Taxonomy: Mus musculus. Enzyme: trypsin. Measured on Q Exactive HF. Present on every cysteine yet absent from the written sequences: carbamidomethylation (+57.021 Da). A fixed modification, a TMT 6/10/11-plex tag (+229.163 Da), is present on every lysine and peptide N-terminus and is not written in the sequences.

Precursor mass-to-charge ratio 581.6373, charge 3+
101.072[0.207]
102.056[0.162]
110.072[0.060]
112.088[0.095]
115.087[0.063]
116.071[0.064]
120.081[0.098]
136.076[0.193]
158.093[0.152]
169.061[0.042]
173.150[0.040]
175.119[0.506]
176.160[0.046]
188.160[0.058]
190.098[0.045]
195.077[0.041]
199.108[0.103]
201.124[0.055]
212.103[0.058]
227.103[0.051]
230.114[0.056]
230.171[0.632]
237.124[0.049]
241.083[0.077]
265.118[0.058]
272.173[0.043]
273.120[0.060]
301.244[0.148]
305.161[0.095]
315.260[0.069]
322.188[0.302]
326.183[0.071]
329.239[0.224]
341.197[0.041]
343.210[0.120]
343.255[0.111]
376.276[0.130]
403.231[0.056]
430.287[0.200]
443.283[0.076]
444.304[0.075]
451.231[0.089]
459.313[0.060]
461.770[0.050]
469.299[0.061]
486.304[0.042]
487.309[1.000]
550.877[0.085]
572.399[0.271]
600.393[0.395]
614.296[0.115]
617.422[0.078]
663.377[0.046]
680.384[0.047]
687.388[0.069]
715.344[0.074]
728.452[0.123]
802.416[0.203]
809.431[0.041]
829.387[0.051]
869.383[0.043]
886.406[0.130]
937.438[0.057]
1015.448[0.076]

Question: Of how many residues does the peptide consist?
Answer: 13 residues.

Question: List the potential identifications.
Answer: VTGLQEGNTYEFR
Probability correct: 0.99

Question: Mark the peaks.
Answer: y(1)+ (175.119); y(2)+ (322.188); y(3)+ (451.231); y(4)+ (614.296); y(5)+ (715.344); y(6)+ (829.387); y(7)+ (886.406); y(8)+ (1015.448); b(1)+ (329.239); b(2)+ (430.287); b(3)+ (487.309); b(4)+ (600.393); b(5)+ (728.452); y(1)-NH3+ (158.093); y(2)-NH3+ (305.161); y(7)-NH3+ (869.383); b(3)-H2O+ (469.299); a(1)+ (301.244); a(3)+ (459.313); a(4)+ (572.399); internal TY-CO (237.124); internal TY (265.118); internal GNT (273.120); imm Q (101.072); imm E (102.056); imm R-NH3 (112.088); imm F (120.081); imm Y (136.076); whole tag (230.171)

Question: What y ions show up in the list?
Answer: y1, y2, y3, y4, y5, y6, y7 and y8.

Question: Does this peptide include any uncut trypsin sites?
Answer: No.

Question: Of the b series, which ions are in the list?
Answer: b1, b2, b3, b4 and b5.